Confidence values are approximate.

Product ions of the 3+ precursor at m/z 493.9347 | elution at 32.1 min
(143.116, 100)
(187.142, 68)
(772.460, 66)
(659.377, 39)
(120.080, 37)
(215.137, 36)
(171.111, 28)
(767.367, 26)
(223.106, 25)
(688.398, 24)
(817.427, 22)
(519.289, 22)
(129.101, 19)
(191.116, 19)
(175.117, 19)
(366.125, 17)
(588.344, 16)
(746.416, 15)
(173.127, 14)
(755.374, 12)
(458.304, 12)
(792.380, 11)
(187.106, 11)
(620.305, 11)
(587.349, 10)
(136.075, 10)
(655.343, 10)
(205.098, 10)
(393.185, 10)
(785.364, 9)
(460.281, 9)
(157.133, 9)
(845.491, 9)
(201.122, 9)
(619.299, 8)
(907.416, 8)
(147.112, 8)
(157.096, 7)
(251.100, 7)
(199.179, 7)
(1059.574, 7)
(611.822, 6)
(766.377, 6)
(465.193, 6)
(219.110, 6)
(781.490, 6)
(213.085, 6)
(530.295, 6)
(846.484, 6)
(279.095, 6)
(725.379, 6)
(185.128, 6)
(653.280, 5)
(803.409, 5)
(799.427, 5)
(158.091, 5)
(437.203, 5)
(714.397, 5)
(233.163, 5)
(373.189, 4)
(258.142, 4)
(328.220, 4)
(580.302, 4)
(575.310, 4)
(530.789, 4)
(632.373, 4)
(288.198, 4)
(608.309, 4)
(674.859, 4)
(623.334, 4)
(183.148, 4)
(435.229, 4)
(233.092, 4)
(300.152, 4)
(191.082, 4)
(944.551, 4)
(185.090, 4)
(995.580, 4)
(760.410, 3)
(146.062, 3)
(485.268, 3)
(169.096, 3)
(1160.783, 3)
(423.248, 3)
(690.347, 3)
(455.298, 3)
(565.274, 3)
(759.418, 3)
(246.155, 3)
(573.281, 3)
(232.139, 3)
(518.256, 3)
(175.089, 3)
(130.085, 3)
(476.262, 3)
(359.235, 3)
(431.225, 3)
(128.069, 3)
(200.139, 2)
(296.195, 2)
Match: GLSYDVVNLPM(+15.99)KK
Match confidence: 0.99
Not ruled out: none
Modifications: oxidation on M11; Chemical formula: C66H110N16O20S; Calculated monoisotopic mass: 1478.7803 Da; Matched intensity: 28%; Measured neutral mass: 1478.782 Da; Order not fixed by the main ion series: G1-L2, P10-K12
Assigned peaks: y1-H2O at 129.10 | y1-NH3 at 130.09 | Y immonium at 136.08 | a2 at 143.12 | y1 at 147.11 | b2 at 171.11 | b3 at 258.14 | int. SYD at 366.13 | int. PM(+15.99)K at 373.19 | y7++ at 423.25 | int. SYDV at 465.19 | y4 at 519.29 | y9++ at 530.30 | y10++ at 611.82 | y5 at 632.37 | y11++ at 655.34 | y6 at 746.42 | y7-CH4SO at 781.49 | y7 at 845.49 | y8 at 944.55 | y9-CH4SO at 995.58 | y9 at 1059.57

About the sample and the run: Cleavage enzyme: trypsin. Setup: Orbitrap Exploris 480, HCD.